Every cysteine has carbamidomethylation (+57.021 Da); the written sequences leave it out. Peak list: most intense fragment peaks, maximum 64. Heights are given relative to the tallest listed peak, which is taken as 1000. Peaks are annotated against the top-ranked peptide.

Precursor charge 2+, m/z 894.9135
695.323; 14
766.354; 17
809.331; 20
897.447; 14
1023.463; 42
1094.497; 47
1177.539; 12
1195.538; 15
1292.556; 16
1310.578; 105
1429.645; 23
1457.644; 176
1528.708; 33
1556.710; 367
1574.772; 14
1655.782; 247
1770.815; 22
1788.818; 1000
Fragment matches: 695.323 -> y6, 766.354 -> y7 +A, 809.331 -> b7, 1023.463 -> b8 +K[+86.0368], 1094.497 -> b9 +A, 1195.538 -> b10 +T, 1310.578 -> b11 +D, 1457.644 -> b12 +F, 1556.710 -> b13 +V, 1655.782 -> b14 +V, 1177.539 -> b10-H2O, 1292.556 -> b11-H2O, 1429.645 -> a12, 1528.708 -> a13, 1788.818 -> precursor
Likeliest peptide: HAHGDQYK[+86.0368]ATDFVVD (prob. 0.90)
Monoisotopic mass: 1787.8115 Da
Matched intensity: 98%
Neutral mass: 1787.812 Da
Peptide ends: one end was not made by the enzyme

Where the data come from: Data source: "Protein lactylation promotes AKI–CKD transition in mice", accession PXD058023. The analysed material came from Mus musculus. The protease used was trypsin. Instrument of acquisition: timsTOF Pro. Fragment m/z values are singly charged equivalents where a charge could be assigned, and as recorded otherwise.